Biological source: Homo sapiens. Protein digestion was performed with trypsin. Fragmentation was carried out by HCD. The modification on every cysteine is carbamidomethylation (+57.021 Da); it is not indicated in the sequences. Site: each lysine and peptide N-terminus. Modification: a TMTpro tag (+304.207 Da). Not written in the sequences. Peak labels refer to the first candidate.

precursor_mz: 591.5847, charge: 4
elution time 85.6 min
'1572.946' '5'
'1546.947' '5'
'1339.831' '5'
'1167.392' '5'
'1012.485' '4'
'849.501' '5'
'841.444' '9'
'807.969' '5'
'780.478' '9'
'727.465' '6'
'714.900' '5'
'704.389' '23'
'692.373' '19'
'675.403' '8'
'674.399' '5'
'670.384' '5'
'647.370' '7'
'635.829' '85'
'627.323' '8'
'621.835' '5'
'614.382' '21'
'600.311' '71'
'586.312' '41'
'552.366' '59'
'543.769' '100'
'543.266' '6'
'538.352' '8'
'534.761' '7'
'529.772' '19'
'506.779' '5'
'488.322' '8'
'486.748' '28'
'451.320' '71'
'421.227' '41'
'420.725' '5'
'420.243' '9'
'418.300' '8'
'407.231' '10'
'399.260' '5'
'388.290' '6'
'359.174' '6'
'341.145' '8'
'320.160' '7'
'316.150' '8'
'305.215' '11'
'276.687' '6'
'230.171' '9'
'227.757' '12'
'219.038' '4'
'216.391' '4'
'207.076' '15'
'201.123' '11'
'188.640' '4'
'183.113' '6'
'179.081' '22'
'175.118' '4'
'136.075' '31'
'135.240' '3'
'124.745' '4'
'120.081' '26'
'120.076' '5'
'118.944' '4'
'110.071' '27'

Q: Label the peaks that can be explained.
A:
110.071: imm. H
183.113: int. LS-H2O
201.123: int. LS
276.687: y2 2+
305.215: cleaved tag
316.150: int. LSD
359.174: int. MNI
420.243: b1
421.227: b6 2+
451.320: y1
486.748: b7 2+
534.761: b8-H2O 2+
543.769: b8 2+
552.366: y2
600.311: b9 2+
627.323: b10-NH3 2+
635.829: b10 2+
647.370: b4
692.373: b11 2+
704.389: b5
780.478: y4
841.444: b6
849.501: y5-H2O

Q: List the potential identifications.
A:
1. N(+0.98)GGLGHMNIALLSDLTK (99%)

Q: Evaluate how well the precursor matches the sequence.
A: Expected m/z 591.5867; deviation -3.3 ppm.

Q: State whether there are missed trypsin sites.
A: None present.